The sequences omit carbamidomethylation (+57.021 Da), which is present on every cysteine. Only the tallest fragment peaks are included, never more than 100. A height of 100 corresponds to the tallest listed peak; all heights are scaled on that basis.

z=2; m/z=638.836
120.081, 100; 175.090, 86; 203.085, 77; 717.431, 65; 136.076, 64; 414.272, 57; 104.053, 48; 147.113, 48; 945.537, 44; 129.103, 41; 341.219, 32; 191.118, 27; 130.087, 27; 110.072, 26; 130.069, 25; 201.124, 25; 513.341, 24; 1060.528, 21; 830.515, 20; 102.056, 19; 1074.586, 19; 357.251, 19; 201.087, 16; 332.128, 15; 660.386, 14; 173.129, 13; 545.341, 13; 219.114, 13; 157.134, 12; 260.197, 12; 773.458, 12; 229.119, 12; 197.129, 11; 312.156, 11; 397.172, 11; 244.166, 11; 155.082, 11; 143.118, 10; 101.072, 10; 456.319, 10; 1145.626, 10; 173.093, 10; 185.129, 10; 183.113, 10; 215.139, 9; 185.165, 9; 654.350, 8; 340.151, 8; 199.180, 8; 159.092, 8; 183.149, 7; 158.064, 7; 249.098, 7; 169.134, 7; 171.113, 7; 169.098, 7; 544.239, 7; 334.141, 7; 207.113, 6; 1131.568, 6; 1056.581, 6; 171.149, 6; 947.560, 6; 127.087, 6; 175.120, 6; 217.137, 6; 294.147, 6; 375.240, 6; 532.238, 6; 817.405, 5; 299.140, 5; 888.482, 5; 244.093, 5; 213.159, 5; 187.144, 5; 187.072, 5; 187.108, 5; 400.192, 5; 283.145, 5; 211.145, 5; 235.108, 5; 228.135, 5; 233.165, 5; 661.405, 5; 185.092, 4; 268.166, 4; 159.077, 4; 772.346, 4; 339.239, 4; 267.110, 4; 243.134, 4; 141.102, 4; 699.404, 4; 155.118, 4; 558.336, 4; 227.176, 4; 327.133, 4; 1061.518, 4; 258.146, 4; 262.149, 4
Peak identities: 120.081 imm. F; 175.090 a2; 203.085 b2; 717.431 y7; 414.272 y4; 104.053 imm. M; 147.113 y1; 945.537 y9; 129.103 y1-H2O; 130.087 y1-NH3; 201.124 int(N[Deamidated]L-CO); 513.341 y5; 830.515 y8; 102.056 imm. E; 1074.586 y10; 357.251 y3; 201.087 int(AE); 332.128 b3; 260.197 y2; 229.119 int(N[Deamidated]L); 155.082 int(GP); 143.118 int(LG-CO); 1145.626 y11; 173.093 int(AE-CO); 183.149 int(PL-CO); 171.113 int(LG); 1056.581 y10-H2O; 127.087 int(GP-CO); 211.145 int(PL); 268.166 int(GPL); 339.239 y3-H2O
Ranked matches: {"MAEN[Deamidated]LGFVGPLK": "99%"}
Mods: deamidation on N4
Formula: C58H93N13O17S
Calculated monoisotopic mass: 1275.6533 Da
Matched intensity: 58%
Source protein: Succinate--CoA ligase [GDP-forming] subunit beta, mitochondrial (SUCLG2, Q96I99)
Organism: Homo sapiens
Measured neutral mass: 1275.657 Da

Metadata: Organism(s): Homo sapiens. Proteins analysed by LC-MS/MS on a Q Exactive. Experimental condition: method: Q Exactive, LC-MS/MS. The peptides result from digestion with trypsin. Note that fragmentation was by HCD.